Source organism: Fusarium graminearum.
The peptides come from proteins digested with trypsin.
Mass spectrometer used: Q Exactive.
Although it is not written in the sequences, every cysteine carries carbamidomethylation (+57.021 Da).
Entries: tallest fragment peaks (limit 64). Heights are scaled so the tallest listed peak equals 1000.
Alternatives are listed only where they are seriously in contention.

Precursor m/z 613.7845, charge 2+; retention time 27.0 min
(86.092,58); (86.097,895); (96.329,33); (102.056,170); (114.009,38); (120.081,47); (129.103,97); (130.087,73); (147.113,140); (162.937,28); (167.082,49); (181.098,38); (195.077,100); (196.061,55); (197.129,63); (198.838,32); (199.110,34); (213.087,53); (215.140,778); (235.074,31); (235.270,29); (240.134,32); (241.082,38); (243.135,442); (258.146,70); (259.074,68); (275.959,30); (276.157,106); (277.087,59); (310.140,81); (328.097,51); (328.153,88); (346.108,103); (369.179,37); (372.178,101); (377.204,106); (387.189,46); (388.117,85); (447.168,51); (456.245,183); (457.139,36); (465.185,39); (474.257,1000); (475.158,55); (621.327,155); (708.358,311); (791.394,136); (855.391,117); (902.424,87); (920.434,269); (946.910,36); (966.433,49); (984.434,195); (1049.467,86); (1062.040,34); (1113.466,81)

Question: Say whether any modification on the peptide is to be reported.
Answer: Yes. The peptide carries the following: oxidation on M4.

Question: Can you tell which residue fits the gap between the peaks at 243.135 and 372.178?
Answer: The difference is 129.043, which corresponds to glutamate (E), residue mass 129.043.

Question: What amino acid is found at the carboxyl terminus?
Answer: Lysine [K].

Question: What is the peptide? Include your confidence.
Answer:
  LEEM(+15.99)SFPTEK (0.99)

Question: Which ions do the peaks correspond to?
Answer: imm. L/I at 86.097 | imm. E at 102.056 | imm. F at 120.081 | y1-H2O at 129.103 | y1-NH3 at 130.087 | y1 at 147.113 | internal PT-H2O at 181.098 | internal PT at 199.110 | a2 at 215.140 | internal M(+15.99)S at 235.074 | b2 at 243.135 | y2-H2O at 258.146 | internal EM(+15.99)-H2O at 259.074 | y2 at 276.157 | internal EM(+15.99) at 277.087 | internal PTE-H2O at 310.140 | internal PTE at 328.153 | b3 at 372.178 | y3 at 377.204 | y4-H2O at 456.245 | y4 at 474.257 | y5 at 621.327 | y6 at 708.358 | y7-CH4SO at 791.394 | y7 at 855.391 | y8-CH4SO at 920.434 | y8-H2O at 966.433 | y8 at 984.434